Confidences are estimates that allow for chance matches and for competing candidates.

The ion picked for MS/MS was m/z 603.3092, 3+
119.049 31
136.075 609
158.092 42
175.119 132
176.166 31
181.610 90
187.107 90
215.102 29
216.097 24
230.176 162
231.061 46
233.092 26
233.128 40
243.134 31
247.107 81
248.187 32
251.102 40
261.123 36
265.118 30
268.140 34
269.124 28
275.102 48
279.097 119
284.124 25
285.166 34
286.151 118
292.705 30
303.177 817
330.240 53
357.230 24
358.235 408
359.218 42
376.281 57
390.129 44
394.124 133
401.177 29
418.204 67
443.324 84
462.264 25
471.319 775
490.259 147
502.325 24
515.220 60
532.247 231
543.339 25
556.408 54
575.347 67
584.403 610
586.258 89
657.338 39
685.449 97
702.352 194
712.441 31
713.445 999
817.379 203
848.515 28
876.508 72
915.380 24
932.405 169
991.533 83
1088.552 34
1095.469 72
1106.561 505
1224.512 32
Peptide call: (+229.16)-QLLEYDDVANDQR - secure, 99%
Modified residues: a TMT 6/10/11-plex tag on the N-terminus
Calculated mass: 1806.8951 Da
Precursor error: +5.9 ppm
Intensity explained: 69%
Precursor neutral mass: 1806.906 Da
Annotation:
136.08	imm(Y)
158.09	y1-NH3
175.12	y1
187.11	int(DV-CO)
215.10	int(DV)
231.06	int(DD)
243.13	int(LE)
251.10	int(YD-CO)
279.10	int(YD)
285.17	y2-H2O
286.15	y2-NH3
303.18	y2
394.12	int(YDD)
401.18	y3-NH3
418.20	y3
515.22	y4-NH3
532.25	y4
556.41	a3
584.40	b3
586.26	y5-NH3
685.45	a4
702.35	y6
713.45	b4
817.38	y7
876.51	b5
915.38	y8-NH3
932.41	y8
991.53	b6
1088.55	b7-H2O
1095.47	y9
1106.56	b7
1224.51	y10

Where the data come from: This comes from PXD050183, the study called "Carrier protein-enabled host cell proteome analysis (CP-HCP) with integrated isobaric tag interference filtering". The sample derives from Escherichia coli. The sample: strain: DH5-alpha; material: cell lysate digest; medium: LB broth. The proteins had been digested by trypsin. MS/MS on Orbitrap Fusion, fragmentation by HCD.